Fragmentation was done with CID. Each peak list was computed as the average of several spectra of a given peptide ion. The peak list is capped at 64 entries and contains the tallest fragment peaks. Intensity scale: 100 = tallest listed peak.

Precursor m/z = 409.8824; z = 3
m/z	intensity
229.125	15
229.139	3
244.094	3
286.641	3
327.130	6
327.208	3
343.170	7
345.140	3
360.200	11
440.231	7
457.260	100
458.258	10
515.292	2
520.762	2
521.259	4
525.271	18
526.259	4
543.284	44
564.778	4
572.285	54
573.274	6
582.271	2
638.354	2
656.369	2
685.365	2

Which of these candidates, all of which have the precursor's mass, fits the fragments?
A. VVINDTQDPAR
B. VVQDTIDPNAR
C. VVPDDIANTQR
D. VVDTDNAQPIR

Result: B, VVQDTIDPNAR. Count of matched b and y ions: 1 for A, 10 for B, 2 for C and 1 for D.

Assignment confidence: 0.99
Interpreted peaks: y3 +NAR at 360.200, y4 +P at 457.260, y4^2 at 229.125, y5 +D at 572.285, y5^2 at 286.641, y6 +I at 685.365, y10^2 at 564.778, b3 +VVQ at 327.208, b5 +DT at 543.284, b6 +I at 656.369, y3-NH3 at 343.170, y4-NH3 at 440.231, b5-H2O at 525.271, b5-NH3 at 526.259, b6-H2O at 638.354, a5 at 515.292, int. QD at 244.094, int. DPN at 327.130, int. QDT at 345.140, y4 iso1 at 458.258